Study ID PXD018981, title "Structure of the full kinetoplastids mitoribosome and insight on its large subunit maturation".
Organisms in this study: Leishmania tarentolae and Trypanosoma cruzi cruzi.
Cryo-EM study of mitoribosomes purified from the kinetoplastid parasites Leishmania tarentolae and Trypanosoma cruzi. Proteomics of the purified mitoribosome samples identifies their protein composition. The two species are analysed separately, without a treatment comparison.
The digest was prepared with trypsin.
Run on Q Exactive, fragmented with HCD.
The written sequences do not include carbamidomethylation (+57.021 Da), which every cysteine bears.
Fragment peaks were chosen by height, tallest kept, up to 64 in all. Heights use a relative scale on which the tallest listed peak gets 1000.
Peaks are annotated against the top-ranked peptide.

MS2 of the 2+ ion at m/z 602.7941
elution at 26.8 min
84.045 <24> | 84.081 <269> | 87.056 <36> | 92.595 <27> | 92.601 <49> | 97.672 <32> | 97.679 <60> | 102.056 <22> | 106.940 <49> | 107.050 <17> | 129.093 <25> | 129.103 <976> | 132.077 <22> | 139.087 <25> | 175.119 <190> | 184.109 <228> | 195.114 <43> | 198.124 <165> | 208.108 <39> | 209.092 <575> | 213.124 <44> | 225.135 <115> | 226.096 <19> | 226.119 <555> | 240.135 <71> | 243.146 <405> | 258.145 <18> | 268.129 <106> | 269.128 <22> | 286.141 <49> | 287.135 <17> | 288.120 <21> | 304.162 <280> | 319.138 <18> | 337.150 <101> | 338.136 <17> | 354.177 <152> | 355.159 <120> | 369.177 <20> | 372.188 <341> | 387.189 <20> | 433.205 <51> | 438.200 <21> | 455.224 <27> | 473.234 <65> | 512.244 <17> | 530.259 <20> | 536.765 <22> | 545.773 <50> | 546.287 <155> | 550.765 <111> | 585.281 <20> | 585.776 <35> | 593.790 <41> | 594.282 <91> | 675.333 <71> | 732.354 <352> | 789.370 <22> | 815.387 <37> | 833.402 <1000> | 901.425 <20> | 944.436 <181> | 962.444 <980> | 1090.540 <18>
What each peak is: 175.119 -> y1, 304.162 -> y2, 433.205 -> y3, 546.287 -> y4, 675.333 -> y5, 732.354 -> y6, 833.402 -> y7, 962.444 -> y8, 1090.540 -> y9, 545.773 -> y9^2, 243.146 -> b2, 372.188 -> b3, 473.234 -> b4, 530.259 -> b5, 901.425 -> b8, 287.135 -> y2-NH3, 815.387 -> y7-H2O, 944.436 -> y8-H2O, 536.765 -> y9-H2O^2, 225.135 -> b2-H2O, 226.119 -> b2-NH3, 354.177 -> b3-H2O, 355.159 -> b3-NH3, 455.224 -> b4-H2O, 512.244 -> b5-H2O, 87.056 -> a1, 593.790 -> prec-H2O^2, 594.282 -> prec-NH3^2, 240.135 -> int KE-H2O, 258.145 -> int KE, 288.120 -> int ETG, 84.045 -> immonium E-H2O, 84.081 -> immonium K-NH3, 102.056 -> immonium E
Ranking:
  NKETGELEER 99%
Mods: none; Theoretical neutral mass: 1203.5731 Da; Precursor mass error: +0.4 ppm; Explained intensity: 66%; Bonds covered: 9 of 9; From protein: KOW domain-containing protein (LtaPh_2517100, A0A640KIY1); Position in protein: 195-204; Protein's organism: Leishmania tarentolae; Neutral mass: 1203.574 Da; Stretches of unproven order: none